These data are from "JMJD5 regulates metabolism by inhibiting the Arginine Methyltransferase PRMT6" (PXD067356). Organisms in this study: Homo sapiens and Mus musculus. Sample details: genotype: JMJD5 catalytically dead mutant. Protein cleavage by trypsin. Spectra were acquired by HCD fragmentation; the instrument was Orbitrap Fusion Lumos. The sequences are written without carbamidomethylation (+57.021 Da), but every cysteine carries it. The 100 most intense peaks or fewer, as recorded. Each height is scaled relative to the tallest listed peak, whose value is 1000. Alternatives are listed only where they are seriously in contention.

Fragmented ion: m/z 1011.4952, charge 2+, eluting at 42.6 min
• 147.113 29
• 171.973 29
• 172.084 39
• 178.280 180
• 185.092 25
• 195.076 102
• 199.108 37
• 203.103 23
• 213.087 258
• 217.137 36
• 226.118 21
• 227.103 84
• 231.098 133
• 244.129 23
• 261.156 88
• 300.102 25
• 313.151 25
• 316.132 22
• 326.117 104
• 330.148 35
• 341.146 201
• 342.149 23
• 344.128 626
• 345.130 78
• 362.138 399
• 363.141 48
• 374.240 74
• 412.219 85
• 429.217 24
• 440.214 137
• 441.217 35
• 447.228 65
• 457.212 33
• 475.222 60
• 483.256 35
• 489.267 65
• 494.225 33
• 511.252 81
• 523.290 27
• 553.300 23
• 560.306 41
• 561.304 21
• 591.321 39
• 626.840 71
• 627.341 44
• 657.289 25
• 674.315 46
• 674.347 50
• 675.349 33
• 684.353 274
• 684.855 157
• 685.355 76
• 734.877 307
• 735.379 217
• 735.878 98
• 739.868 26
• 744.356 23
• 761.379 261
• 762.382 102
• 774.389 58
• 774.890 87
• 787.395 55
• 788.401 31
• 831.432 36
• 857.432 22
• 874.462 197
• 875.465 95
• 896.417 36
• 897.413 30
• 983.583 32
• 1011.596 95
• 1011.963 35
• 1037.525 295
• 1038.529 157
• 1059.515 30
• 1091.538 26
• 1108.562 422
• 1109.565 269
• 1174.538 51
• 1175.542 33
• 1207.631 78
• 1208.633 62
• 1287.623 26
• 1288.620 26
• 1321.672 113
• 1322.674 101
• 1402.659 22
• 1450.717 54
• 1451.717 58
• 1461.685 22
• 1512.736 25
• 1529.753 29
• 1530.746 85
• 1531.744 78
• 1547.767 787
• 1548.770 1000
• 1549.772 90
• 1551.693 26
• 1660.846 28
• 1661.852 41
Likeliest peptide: ETMLPENVAYLSNADLNK - secure
Calculated monoisotopic mass: 2020.9776 Da | Error: -0.8 ppm | Explained intensity: 73% | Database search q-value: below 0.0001 | Source protein: NEDD4-binding protein 2 (N4BP2, Q86UW6) | Location: 643-660 | Stretches of unproven order: E1-T2
Fragment annotation: {"147.11": "y1+", "199.11": "int(PE-CO)", "203.10": "a2+", "213.09": "b2-H2O+", "227.10": "int(PE)", "231.10": "b2+", "244.13": "y2-NH3+", "261.16": "y2+", "341.15": "int(PEN)", "342.15": "int(PEN) isotope", "344.13": "b3-H2O+", "345.13": "b3-H2O+ isotope", "362.14": "b3+", "363.14": "b3+ isotope", "374.24": "y3+", "440.21": "int(PENV)", "441.22": "int(PENV) isotope", "447.23": "a4+", "457.21": "b4-H2O+", "475.22": "b4+", "489.27": "y4+", "511.25": "int(PENVA)", "560.31": "y5+", "561.30": "y5+ isotope", "674.32": "int(PENVAY)", "674.35": "y6+", "675.35": "y6+ isotope", "744.36": "y7-NH3+", "761.38": "y7+", "762.38": "y7+ isotope", "774.39": "y14++", "774.89": "y14++ isotope", "857.43": "y8-NH3+", "874.46": "y8+", "875.47": "y8+ isotope", "896.42": "b8-H2O+", "897.41": "b8-H2O+ isotope", "1037.53": "y9+", "1038.53": "y9+ isotope", "1091.54": "y10-NH3+", "1108.56": "y10+", "1109.57": "y10+ isotope", "1207.63": "y11+", "1208.63": "y11+ isotope", "1321.67": "y12+", "1322.67": "y12+ isotope", "1450.72": "y13+", "1451.72": "y13+ isotope", "1529.75": "y14-H2O+", "1530.75": "y14-NH3+", "1531.74": "y14-NH3+ isotope", "1547.77": "y14+", "1548.77": "y14+ isotope", "1549.77": "y14+ 2nd isotope", "1660.85": "y15+", "1661.85": "y15+ isotope"}